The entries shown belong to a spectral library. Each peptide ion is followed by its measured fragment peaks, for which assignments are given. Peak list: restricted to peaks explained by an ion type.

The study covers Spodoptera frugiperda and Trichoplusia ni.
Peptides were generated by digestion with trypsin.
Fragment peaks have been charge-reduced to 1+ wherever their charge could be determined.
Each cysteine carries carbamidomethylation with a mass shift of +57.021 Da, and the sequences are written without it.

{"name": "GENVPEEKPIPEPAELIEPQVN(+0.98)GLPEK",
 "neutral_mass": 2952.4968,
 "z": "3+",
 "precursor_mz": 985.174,
 "peak_list": [[129.102, 16, "y1-H2O"], [130.086, 6, "y1-NH3"], [141.102, 7, "internal-PA-CO"], [147.113, 14, "y1"], [159.076, 10, "a2"], [169.097, 18, "internal-PA"], [169.134, 8, "internal-VP-CO"], [187.071, 33, "b2"], [197.129, 6, "internal-VP"], [199.108, 12, "internal-PE-CO"], [215.139, 6, "internal-EL-CO"], [226.119, 18, "internal-PQ"], [227.103, 32, "internal-PE"], [243.133, 8, "internal-EL"], [258.145, 10, "y2-H2O"], [273.119, 7, "a3"], [283.104, 5, "b3-H2O"], [298.140, 29, "internal-EPA"], [301.114, 75, "b3"], [325.187, 11, "internal-PQV"], [337.151, 13, "internal-EPQ-H2O"], [355.161, 11, "internal-EPQ"], [356.143, 19, "internal-PEE"], [372.188, 33, "a4"], [373.209, 61, "y3"], [395.192, 6, "internal-PEPA"], [400.183, 21, "b4"], [411.224, 18, "internal-PAEL"], [484.241, 21, "internal-PEEK"], [524.236, 9, "internal-PEPAE"], [543.314, 34, "y5"], [610.319, 17, "internal-PQVN(+0.98)GL"], [637.319, 8, "internal-PEPAEL"], [653.349, 6, "internal-PAELIE"], [658.340, 41, "y6"], [694.377, 36, "internal-PEEKPI"], [757.409, 15, "y7"], [982.520, 100, "y9"], [1093.552, 27, "b10"], [1111.561, 25, "y10"], [1224.650, 17, "y11"], [1319.649, 12, "b12"], [2554.324, 6, "y23"]]}
Estimated confidence: 0.99

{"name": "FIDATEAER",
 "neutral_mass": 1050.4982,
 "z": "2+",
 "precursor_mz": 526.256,
 "peak_list": [[112.087, 1, "imm(R-NH3)"], [120.081, 100, "imm(F)"], [158.092, 4, "y1-NH3"], [159.077, 1, "internal-DA-CO"], [173.092, 2, "internal-AT"], [175.119, 24, "y1"], [187.071, 2, "internal-DA"], [201.087, 3, "internal-EA"], [201.123, 2, "internal-ID-CO"], [213.087, 1, "internal-TE-H2O"], [229.118, 3, "internal-ID"], [231.097, 2, "internal-TE"], [233.165, 75, "a2"], [261.160, 8, "b2"], [270.108, 3, "internal-DAT-H2O"], [284.124, 1, "internal-ATE-H2O"], [287.135, 3, "y2-NH3"], [288.117, 2, "internal-DAT"], [302.134, 2, "internal-ATE"], [304.162, 2, "y2"], [358.172, 5, "b3-H2O"], [375.199, 10, "y3"], [376.187, 7, "b3"], [417.162, 2, "internal-DATE"], [487.216, 1, "y4-NH3"], [504.241, 6, "y4"], [588.261, 1, "y5-NH3"], [605.289, 13, "y5"], [658.311, 3, "y6-H2O"], [676.325, 33, "y6"], [773.341, 5, "y7-H2O"], [774.331, 5, "y7-NH3"], [791.352, 91, "y7"], [886.423, 1, "y8-H2O"], [904.435, 8, "y8"]]}
Estimated confidence: 0.99

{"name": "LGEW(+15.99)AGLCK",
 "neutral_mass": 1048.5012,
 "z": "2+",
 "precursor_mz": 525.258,
 "peak_list": [[129.102, 73, "y1-H2O"], [130.086, 61, "y1-NH3"], [133.043, 27, "imm(C(cam))"], [143.118, 35, "a2"], [147.113, 71, "y1"], [159.092, 18, "imm(W)"], [171.113, 73, "b2"], [242.150, 11, "internal-AGL"], [289.133, 14, "y2-H2O"], [300.155, 16, "b3"], [307.143, 100, "y2"], [331.142, 13, "internal-W(+15.99)AG"], [389.145, 16, "internal-GEW(+15.99)"], [420.230, 14, "y3"], [477.251, 73, "y4"], [548.286, 62, "y5"], [750.359, 33, "y6"], [879.404, 12, "y7"], [936.424, 60, "y8"]]}
Estimated confidence: 0.90

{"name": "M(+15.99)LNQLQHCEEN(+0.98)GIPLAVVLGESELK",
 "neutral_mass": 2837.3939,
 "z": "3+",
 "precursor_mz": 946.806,
 "peak_list": [[110.072, 23, "imm(H)"], [129.102, 27, "y1-H2O"], [130.086, 13, "y1-NH3"], [143.118, 17, "internal-GI-CO"], [147.113, 29, "y1"], [171.113, 28, "internal-GI"], [183.149, 54, "internal-IP-CO"], [185.165, 13, "internal-VL-CO"], [197.129, 12, "b2-CH4SO"], [199.071, 10, "internal-ES-H2O"], [211.144, 49, "internal-IP"], [213.160, 12, "internal-VL"], [215.139, 8, "internal-EL-CO"], [217.082, 12, "internal-ES"], [233.131, 31, "a2"], [242.150, 9, "internal-QL"], [243.135, 9, "internal-EL"], [260.197, 19, "y2"], [261.127, 14, "b2"], [282.181, 65, "internal-PLA"], [300.155, 18, "internal-LGE"], [381.251, 37, "internal-GIPL"], [476.274, 16, "y4"], [480.318, 18, "internal-PLAVV"], [662.336, 50, "y6"], [775.420, 43, "y7"], [874.489, 43, "y8"], [881.425, 9, "b7"], [973.558, 29, "y9"], [1044.595, 42, "y10"], [1254.734, 100, "y12"], [1407.606, 9, "b12-CH4SO"], [1471.596, 44, "b12"], [1520.686, 8, "b13-CH4SO"], [1556.679, 9, "a13"], [1584.691, 19, "b13"]]}
Estimated confidence: 0.95